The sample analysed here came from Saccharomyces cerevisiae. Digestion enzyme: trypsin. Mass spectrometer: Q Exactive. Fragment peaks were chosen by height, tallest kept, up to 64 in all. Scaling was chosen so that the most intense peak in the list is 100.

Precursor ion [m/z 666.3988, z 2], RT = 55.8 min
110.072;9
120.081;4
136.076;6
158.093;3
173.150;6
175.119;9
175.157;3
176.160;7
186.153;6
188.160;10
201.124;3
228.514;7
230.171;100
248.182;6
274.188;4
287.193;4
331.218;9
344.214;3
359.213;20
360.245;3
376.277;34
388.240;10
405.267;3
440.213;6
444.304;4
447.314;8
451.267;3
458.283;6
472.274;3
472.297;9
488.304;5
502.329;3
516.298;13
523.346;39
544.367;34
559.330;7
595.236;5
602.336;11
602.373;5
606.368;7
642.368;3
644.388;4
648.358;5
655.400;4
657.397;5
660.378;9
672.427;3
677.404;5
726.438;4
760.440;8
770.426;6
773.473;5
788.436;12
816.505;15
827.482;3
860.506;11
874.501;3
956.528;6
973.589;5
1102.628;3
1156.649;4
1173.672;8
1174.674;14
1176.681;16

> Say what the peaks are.
y1+ +K[TMT6plex] (376.277), y2+ +A (447.314), y3+ +P (544.367), y4+ +Q (672.427), y5+ +T (773.473), y6+ +S (860.506), y7+ +L (973.589), b1+ +[TMT6plex]-E (359.213), b2+ +L (472.297), b3+ +S (559.330), b4+ +T (660.378), b5+ +Q (788.436), b7+ +PA (956.528), y4-NH3+ (655.400), b4-H2O+ (642.368), b5-H2O+ (770.426), a1+ (331.218), a2+ (444.304), a5+ (760.440), parent-H2O++ (657.397), cleaved tag (230.171)

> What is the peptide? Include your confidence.
[TMT6plex]-ELSTQPAK[TMT6plex]
Posterior probability: 0.99

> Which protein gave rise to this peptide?
Mitochondrial import receptor subunit TOM70 (TOM70, P07213), residues 235 to 242.

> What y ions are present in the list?
y1, y2, y3, y4, y5, y6 and y7.